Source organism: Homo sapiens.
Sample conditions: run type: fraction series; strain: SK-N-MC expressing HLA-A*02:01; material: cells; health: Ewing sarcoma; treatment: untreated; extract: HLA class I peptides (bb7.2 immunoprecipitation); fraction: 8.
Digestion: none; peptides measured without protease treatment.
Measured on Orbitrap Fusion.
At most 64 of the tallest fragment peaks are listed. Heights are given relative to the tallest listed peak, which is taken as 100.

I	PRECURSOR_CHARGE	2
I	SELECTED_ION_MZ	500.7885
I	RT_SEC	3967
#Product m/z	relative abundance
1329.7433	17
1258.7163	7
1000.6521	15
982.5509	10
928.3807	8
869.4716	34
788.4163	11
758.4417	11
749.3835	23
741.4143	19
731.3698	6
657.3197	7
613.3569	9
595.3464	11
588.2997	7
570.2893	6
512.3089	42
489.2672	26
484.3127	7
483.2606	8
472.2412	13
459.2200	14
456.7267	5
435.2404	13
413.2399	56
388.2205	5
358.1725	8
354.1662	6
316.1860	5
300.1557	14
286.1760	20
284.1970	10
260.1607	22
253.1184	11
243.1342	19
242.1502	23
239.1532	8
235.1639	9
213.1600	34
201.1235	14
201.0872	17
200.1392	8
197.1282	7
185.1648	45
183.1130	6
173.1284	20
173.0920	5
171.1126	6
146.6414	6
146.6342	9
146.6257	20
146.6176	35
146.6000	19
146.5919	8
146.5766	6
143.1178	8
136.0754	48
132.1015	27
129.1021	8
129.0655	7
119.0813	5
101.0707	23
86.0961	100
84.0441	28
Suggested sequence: LVAEVTQQL
Confidence in the match: 0.99
Other possibilities: none in contention
Molecular formula: C44H77N11O15
Protein match: Cullin-3 (CUL3, Q13618)
Precursor neutral mass: 999.562 Da
Order taken from the database: L1-V2
Explained peaks: Imm-E-H2O (84.04); Imm-L/I (86.10); Imm-Q (101.07); y1 (132.10); internal VA-CO (143.12); internal VA (171.11); internal AE-CO (173.09); internal VT-CO (173.13); internal VT-H2O (183.11); a2 (185.16); internal AE (201.09); internal VT (201.12); b2 (213.16); y2-H2O (242.15); y2-NH3 (243.13); y2 (260.16); b3 (284.20); internal VAE (300.16); internal TQQ (358.17); y3 (388.22); b4 (413.24); y4-NH3 (472.24); a5 (484.31); y4 (489.27); b5 (512.31); b6-H2O (595.35); b6 (613.36); b7 (741.41); y7 (788.42); b8 (869.47)